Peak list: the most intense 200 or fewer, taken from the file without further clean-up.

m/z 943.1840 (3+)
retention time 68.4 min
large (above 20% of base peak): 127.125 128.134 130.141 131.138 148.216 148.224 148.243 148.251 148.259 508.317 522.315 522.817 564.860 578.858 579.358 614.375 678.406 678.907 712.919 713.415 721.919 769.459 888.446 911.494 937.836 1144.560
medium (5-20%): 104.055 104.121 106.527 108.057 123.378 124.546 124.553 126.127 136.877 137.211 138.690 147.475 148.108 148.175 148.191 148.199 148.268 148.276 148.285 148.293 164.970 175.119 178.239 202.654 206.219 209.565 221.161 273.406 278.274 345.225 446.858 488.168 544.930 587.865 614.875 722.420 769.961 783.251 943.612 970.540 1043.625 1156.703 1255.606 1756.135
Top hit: [+229.1629]-K[+229.1629]EQAQLAQSLQQQEQASQGLR
Probability: 0.90
Mods: a TMT 6/10/11-plex tag on the N-terminus and a TMT 6/10/11-plex tag on K1
Theoretical neutral mass: 2826.5354 Da
Precursor mass error: -1.8 ppm
Bond coverage: 9 of 20
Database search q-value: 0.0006
Protein's organism: Felis catus
Neutral mass: 2826.530 Da
Peak identities:
reporter ion: 126.127
reporter ion: 127.125
reporter ion: 128.134
reporter ion: 130.141
reporter ion: 131.138
y1+: 175.119
y3+: 345.225
b5++: 522.315
b5++ isotope: 522.817
b6++: 578.858
b6++ isotope: 579.358
b7++: 614.375
b7++ isotope: 614.875
b8++: 678.406
b8++ isotope: 678.907
b9-H2O++: 712.919
b9-H2O++ isotope: 713.415
b9++: 721.919
b9++ isotope: 722.420
b10-H2O++: 769.459
b10-H2O++ isotope: 769.961
y8+: 888.446
b13++: 970.540
b5+: 1043.625
y10+: 1144.560
b6+: 1156.703
y11-NH3+: 1255.606

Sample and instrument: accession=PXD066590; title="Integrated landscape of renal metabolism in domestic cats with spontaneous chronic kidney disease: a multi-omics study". Biological source: Felis catus. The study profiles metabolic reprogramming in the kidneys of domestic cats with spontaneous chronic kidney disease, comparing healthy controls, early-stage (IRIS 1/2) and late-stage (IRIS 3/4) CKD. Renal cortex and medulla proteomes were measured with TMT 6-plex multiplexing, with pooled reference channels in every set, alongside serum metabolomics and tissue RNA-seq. Conditions of this sample: material: kidney cortex. The digesting enzyme was trypsin. Instrument: Orbitrap Fusion Lumos.